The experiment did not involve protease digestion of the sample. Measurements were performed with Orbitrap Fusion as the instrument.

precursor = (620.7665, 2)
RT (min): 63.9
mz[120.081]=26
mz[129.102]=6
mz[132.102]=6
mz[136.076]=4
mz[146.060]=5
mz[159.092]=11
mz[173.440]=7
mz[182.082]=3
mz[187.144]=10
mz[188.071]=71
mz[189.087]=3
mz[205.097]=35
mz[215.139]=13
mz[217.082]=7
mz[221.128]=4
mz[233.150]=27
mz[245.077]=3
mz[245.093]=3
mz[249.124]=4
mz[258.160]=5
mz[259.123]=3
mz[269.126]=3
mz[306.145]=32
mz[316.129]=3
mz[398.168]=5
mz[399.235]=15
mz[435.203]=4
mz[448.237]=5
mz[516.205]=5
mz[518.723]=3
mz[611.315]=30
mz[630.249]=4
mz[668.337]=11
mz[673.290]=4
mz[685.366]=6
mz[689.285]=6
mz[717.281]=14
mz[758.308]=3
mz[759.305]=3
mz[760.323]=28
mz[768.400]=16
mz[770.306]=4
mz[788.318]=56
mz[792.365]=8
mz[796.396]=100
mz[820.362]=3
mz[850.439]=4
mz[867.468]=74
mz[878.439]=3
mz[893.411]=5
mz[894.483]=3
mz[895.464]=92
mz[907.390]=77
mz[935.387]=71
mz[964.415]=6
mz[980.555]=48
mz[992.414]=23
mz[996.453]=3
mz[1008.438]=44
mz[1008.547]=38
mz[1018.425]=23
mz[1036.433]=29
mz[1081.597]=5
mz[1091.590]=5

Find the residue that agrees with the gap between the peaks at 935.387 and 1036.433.
The two peaks differ by 101.046; this matches threonine (T), residue mass 101.048.

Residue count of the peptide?
10 residues.

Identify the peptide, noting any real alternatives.
DEDRNSAFTW
Match confidence: 0.99

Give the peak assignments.
907.390 → a8
935.387 → b8
788.318 → b7
1008.438 → a9
205.097 → y1
306.145 → y2
1036.433 → b9
760.323 → a7
120.081 → Imm-F
1018.425 → b9-H2O
717.281 → b6
159.092 → Imm-W
217.082 → a2
689.285 → a6
516.205 → b4
770.306 → b7-H2O
435.203 → y3-H2O
630.249 → b5
518.723 → b9++
996.453 → y8
245.077 → b2

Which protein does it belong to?
Phospholipid-transporting ATPase IK (ATP8B3, O60423), residues 98 to 107.